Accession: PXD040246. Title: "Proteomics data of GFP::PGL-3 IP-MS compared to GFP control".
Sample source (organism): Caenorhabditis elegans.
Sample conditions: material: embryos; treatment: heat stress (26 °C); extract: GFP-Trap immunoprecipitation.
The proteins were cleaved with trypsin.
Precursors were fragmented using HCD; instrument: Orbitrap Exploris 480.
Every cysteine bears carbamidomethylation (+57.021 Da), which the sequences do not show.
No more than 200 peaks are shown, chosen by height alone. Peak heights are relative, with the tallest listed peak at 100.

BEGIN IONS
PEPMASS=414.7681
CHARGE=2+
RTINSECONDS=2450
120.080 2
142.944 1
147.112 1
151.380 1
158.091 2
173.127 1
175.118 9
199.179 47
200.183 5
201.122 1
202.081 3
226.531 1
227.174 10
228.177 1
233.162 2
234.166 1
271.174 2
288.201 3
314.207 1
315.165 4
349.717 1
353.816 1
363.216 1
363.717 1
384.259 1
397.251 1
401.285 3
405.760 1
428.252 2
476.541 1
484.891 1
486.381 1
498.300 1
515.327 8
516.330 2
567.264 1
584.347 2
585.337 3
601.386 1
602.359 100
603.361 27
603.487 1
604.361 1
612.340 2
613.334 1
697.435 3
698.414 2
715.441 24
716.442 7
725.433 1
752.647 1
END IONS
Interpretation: LLSNLLR (tentative, 50%); or LISNLLR (tentative, 50%)
These differ only by I and L, which have the same mass.
Annotated peaks, assuming the first: y(1)+ at 175.118; y(2)+ at 288.201; y(3)+ at 401.285; y(4)+ at 515.327; y(5)+ at 602.359; y(6)+ at 715.441; b(2)+ at 227.174; b(3)+ at 314.207; b(4)+ at 428.252; y(1)-NH3+ at 158.091; y(2)-NH3+ at 271.174; y(3)-NH3+ at 384.259; y(4)-NH3+ at 498.300; y(5)-H2O+ at 584.347; y(5)-NH3+ at 585.337; y(6)-H2O+ at 697.435; y(6)-NH3+ at 698.414; a(2)+ at 199.179; precursor-H2O++ at 405.760; internal LS-CO at 173.127; internal LS at 201.122; internal SN at 202.081; internal LSN at 315.165; a(2)+ 13C at 200.183; b(2)+ 13C at 228.177; y(4)+ 13C at 516.330; y(5)+ 13C at 603.361; y(5)+ 13C2 at 604.361; y(6)+ 13C at 716.442